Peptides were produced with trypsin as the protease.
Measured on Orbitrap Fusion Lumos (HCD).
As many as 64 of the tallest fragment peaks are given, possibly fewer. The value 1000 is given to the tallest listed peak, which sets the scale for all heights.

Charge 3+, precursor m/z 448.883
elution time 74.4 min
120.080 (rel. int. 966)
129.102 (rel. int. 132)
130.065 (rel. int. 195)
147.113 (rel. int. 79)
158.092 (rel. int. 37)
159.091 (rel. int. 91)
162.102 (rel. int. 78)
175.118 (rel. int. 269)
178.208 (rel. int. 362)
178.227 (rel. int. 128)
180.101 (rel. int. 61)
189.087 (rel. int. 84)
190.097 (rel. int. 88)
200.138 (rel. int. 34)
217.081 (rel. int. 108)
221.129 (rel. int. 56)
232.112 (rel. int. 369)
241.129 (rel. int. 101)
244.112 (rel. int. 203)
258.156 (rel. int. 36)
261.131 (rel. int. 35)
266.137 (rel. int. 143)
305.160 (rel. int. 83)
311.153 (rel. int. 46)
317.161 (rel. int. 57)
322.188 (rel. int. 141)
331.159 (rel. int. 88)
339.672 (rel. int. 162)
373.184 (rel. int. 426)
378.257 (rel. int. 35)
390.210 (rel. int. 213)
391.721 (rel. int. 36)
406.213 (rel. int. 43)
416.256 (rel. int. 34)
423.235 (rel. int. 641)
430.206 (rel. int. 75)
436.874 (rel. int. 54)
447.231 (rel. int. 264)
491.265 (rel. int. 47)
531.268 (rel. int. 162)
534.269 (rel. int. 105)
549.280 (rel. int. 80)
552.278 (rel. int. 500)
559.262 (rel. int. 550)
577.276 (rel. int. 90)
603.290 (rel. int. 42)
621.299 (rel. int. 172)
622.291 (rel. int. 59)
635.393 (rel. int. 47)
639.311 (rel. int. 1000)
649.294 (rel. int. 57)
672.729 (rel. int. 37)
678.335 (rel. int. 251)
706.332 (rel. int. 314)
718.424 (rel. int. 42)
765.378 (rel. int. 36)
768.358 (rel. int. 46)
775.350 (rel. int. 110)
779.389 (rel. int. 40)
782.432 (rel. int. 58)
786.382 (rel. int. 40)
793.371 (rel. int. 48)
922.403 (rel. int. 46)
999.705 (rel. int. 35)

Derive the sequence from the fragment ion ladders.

Neutral precursor mass: 1343.627 Da, from m/z 448.883 at charge 3+.

Reading from the C-terminal end, the y series starts at water plus a proton (19.018):
y1 175.118: +156.100 = R
y2 322.188: +147.070 = F
y3 423.235: +101.047 = T
y4 552.278: +129.043 = E
y5 639.311: +87.033 = S
y6 786.382: +147.071 = F
From the last y ion up to MH+: 558.25 = a gap that this step does not resolve

b series, read from the N-terminus, starting from a proton (1.007):
b2 258.156: +257.149 = tentatively E + K, or R + T, order unknown
b3 373.184: +115.028 = D
b4 559.262: +186.078 = W
b5 706.332: +147.070 = F
b6 793.371: +87.039 = S
b7 922.403: +129.032 = E
Last b ion to whole peptide (MH+, less water): 404.22 = a gap that this step does not resolve

So far the sequence reads [257.149 Da]DWFSETFR, with masses in place of the unread parts.

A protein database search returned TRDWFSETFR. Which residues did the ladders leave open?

TR weighs 257.149, for the gap of 257.149.
The peptide's calculated mass is 1343.626 Da.

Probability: 99%
Labelled peaks: 175.118 y1 | 322.188 y2 | 423.235 y3 | 552.278 y4 | 639.311 y5 | 786.382 y6 | 622.291 y9++ | 258.156 b2 | 373.184 b3 | 559.262 b4 | 706.332 b5 | 793.371 b6 | 922.403 b7 | 158.092 y1-NH3 | 305.160 y2-NH3 | 406.213 y3-NH3 | 534.269 y4-H2O | 621.299 y5-H2O | 311.153 y5-H2O++ | 241.129 b2-NH3 | 775.350 b6-H2O | 531.268 a4 | 678.335 a5 | 189.087 internal-SE-CO | 217.081 internal-SE | 120.080 imm(F) | 159.091 imm(W)